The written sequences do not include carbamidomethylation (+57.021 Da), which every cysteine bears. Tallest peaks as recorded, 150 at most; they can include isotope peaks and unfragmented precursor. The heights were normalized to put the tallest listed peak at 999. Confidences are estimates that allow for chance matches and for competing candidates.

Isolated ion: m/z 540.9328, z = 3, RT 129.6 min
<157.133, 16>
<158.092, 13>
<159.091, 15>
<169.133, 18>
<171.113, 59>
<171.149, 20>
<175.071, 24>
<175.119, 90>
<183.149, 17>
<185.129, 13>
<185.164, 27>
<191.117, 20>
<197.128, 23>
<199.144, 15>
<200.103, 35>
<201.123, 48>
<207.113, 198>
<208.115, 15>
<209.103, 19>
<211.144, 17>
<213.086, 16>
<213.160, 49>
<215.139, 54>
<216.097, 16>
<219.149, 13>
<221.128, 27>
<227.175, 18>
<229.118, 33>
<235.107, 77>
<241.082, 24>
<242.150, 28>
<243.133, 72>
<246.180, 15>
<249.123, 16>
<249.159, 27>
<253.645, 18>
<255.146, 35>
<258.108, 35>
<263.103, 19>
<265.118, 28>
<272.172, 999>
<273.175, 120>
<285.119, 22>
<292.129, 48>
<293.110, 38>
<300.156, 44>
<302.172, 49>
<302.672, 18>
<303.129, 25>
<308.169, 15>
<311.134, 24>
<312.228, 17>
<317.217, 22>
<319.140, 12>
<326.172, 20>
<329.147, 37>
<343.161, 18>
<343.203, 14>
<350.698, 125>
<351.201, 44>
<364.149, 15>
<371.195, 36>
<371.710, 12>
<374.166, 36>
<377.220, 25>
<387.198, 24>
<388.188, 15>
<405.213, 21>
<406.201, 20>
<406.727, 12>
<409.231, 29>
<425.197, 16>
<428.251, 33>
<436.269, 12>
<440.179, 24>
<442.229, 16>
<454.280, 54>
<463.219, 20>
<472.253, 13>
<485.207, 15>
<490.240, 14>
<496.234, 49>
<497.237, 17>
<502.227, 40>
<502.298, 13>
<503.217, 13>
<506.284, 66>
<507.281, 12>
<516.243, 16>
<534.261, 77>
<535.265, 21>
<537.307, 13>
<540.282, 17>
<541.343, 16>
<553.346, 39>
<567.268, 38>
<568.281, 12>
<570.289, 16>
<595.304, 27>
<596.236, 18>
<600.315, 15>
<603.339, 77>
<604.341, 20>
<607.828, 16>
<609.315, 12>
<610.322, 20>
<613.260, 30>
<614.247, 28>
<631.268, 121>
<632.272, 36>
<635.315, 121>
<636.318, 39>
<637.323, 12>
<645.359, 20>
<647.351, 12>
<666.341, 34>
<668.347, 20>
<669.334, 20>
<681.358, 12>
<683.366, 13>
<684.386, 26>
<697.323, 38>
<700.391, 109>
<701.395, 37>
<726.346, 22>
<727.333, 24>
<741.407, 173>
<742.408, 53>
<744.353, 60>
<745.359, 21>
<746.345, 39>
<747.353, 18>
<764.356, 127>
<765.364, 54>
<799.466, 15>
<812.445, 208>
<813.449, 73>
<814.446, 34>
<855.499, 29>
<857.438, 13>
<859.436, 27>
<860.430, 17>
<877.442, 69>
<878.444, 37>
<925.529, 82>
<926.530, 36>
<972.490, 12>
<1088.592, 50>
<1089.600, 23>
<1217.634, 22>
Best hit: SSQAQEILETFDPR (confidence 99%)
Mods: none
Elemental formula: C69H109N19O26
Error: -1.6 ppm
Explained intensity: 41%
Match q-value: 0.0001
Source protein: Lon protease (lon, O66605)
Position in protein: 187-200
Taxon: Aquifex aeolicus
Neutral mass: 1619.777 Da
Stretches of unproven order: none
Annotated peaks:
272.172 y2
764.356 y6
635.315 y5
631.268 b6
273.175 y2 iso1
175.119 y1
534.261 y4
877.442 y7
744.353 b7
765.364 y6 iso1
502.227 b5
636.318 y5 iso1
746.345 y6-H2O
878.444 y7 iso1
329.147 internal AQE
371.195 internal QEI
374.166 b4
632.272 b6 iso1
255.146 y2-NH3
613.260 b6-H2O
614.247 b6-NH3
859.436 y7-H2O
303.129 b3
387.198 y3
175.071 b2
727.333 b7-NH3
311.134 internal AQE-H2O
285.119 b3-H2O
726.346 b7-H2O
745.359 b7 iso1
535.265 y4 iso1
747.353 y6-H2O iso1
442.229 internal AQEI
364.149 internal TFD
857.438 b8
158.092 y1-NH3
637.323 y5 iso2
Probably co-isolated: VENFEEGTFVLVVPPPPHR/4 at m/z 541.54, with b2 229.118, b3 343.161, y3 409.231, y4 506.284, y5 603.339, y6 700.391

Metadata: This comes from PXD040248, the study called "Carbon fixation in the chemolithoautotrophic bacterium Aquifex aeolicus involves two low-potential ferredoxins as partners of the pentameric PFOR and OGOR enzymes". The sample was sourced from Aquifex aeolicus. The sample: strain: VF5; material: cells; medium: SME mineral medium with thiosulfate under H2/CO2; time: late exponential phase; extract: total protein extract (5% SDS), S-Trap digestion. The sample was digested using trypsin. Fragmentation: HCD; instrument: Q Exactive.